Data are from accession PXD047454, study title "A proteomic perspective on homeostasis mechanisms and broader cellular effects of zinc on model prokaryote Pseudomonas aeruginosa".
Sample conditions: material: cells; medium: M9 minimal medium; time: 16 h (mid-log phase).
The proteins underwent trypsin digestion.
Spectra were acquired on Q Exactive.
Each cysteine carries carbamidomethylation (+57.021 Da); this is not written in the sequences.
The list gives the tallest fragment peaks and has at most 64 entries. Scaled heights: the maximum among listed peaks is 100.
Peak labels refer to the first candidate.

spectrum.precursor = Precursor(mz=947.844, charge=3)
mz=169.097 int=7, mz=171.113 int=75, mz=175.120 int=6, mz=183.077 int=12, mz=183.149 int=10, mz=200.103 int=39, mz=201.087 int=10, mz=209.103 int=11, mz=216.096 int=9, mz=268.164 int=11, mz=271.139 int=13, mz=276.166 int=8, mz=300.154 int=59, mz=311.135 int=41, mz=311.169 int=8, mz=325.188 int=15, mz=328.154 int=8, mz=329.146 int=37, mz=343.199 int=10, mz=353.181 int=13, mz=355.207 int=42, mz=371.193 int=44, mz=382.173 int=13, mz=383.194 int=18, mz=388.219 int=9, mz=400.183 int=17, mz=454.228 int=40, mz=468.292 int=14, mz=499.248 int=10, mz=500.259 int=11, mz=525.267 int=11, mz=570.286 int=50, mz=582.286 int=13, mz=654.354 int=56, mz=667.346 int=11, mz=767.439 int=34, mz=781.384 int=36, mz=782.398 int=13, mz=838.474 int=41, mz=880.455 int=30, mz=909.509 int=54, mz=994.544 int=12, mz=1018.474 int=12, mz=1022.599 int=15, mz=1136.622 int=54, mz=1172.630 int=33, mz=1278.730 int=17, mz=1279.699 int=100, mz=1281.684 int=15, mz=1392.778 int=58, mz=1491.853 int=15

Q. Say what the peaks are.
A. 355.207 y3, 468.292 y4, 654.354 y6, 767.439 y7, 838.474 y8, 909.509 y9, 1022.599 y10, 1279.699 y13, 1392.778 y14, 1491.853 y15, 1136.622 y23 2+, 171.113 b2, 300.154 b3, 371.193 b4, 499.248 b5, 570.286 b6, 667.346 b7, 353.181 b4-H2O, 343.199 a4, 169.097 int AP, 183.077 int EA-H2O, 200.103 int AQ, 201.087 int EA, 209.103 int HA, 268.164 int PLG, 271.139 int AQA, 311.135 int EAQ-H2O, 329.146 int EAQ, 383.194 int PLGD, 400.183 int EAQA, 454.228 int PLGDA, 582.286 int PLGDAQ

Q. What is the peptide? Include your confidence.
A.
#1 AVEAQAPLGDAQQAVLGEALAAIGELHAK: 0.99

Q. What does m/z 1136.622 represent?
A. The signal at m/z 1136.622 corresponds to y23 2+, namely the last 23 residues (PLGDAQQAVLGEALAAIGELHAK), charge 2+.

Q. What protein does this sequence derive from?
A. Serine/threonine protein kinase (PA5006, Q9HUF9), residues 119 to 147.

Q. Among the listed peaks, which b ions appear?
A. b2, b3, b4, b5, b6 and b7.

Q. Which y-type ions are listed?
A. y3, y4, y6, y7, y8, y9, y10, y13, y14, y15 and y23.